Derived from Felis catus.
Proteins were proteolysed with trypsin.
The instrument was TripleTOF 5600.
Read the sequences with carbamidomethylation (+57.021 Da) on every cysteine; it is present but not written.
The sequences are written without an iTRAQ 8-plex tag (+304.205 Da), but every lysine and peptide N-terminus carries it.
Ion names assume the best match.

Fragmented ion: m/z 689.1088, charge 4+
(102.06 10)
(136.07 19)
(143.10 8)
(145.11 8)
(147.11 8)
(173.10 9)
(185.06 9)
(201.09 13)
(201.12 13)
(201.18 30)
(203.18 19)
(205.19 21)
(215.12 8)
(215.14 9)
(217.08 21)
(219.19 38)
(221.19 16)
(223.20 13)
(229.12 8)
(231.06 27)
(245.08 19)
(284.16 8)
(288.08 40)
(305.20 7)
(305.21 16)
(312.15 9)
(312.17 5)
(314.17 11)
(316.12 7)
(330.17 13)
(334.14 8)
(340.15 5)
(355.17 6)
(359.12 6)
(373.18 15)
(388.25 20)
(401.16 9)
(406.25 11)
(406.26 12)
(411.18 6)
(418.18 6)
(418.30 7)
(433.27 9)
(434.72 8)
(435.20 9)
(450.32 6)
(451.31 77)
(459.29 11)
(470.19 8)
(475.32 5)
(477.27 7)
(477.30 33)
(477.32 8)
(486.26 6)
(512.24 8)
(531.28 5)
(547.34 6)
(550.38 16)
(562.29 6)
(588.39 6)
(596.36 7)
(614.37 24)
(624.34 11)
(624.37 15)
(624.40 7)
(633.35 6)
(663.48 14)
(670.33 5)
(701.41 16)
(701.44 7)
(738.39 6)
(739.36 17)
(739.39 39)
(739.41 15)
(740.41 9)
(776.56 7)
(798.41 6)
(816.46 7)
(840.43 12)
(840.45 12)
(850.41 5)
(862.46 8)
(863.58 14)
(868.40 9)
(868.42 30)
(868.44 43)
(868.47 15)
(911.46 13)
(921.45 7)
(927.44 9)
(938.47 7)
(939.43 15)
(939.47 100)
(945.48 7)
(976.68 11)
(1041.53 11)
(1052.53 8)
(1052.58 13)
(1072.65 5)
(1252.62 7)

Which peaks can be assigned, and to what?
immonium E (102.06), immonium Y (136.07), b(1) (406.26), y(1) (451.31), b(2)-H2O (459.29), b(2) (477.30), a(3) (596.36), y(2) (614.37), b(3) (624.37), y(3) (701.41), b(4) (739.39), y(4)-H2O (798.41), y(4) (816.46), b(5)-H2O (850.41), b(5) (868.44), b(6)-H2O (921.45), b(6) (939.47), y(5) (945.48), y(6)-H2O (1041.53), b(9) (1252.62)

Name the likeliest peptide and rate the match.
TAFDEAIAELDTLNEDSYK - 0.90

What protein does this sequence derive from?
14-3-3 protein theta (YWHAB, A0ABI7VTP6), residues 227 to 245.